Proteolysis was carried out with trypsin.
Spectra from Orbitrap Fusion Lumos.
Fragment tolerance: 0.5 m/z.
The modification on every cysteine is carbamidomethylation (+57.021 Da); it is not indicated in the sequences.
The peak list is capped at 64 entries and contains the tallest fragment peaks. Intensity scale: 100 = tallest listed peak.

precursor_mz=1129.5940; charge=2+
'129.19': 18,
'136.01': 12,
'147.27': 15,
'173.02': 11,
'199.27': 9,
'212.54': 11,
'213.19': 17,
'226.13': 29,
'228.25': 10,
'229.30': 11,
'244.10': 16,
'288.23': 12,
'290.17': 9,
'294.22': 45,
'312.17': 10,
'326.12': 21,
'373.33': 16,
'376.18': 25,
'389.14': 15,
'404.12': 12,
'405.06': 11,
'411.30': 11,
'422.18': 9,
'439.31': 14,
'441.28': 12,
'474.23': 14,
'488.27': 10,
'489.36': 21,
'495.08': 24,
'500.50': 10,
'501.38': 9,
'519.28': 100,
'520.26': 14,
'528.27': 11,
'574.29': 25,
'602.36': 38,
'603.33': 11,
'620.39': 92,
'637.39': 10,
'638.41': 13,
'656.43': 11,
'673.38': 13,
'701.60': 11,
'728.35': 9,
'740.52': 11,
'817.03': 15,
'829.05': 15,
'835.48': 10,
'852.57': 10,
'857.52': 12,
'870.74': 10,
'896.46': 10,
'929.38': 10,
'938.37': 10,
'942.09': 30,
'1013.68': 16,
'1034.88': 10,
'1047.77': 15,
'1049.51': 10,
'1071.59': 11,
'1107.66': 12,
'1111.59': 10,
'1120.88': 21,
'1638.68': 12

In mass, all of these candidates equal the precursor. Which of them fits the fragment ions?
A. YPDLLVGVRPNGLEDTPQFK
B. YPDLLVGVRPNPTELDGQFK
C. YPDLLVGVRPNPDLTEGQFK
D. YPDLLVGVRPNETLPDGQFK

A = YPDLLVGVRPNGLEDTPQFK.

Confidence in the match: secure, 99%
Peak annotations: 129.19 = y1-18 | 147.27 = y1 | 294.22 = y2 | 376.18 = b3 | 422.18 = y3 | 489.36 = b4 | 519.28 = y4 | 520.26 = y4 iso1 | 574.29 = a5 | 602.36 = b5 | 620.39 = y5 | 673.38 = a6 | 701.60 = y12^2 or b6 | 740.52 = b7-18 | 829.05 = y15^2 | 857.52 = b8 | 870.74 = b16^2 | 942.09 = y17^2 | 1013.68 = b9 | 1120.88 = precursor-18^2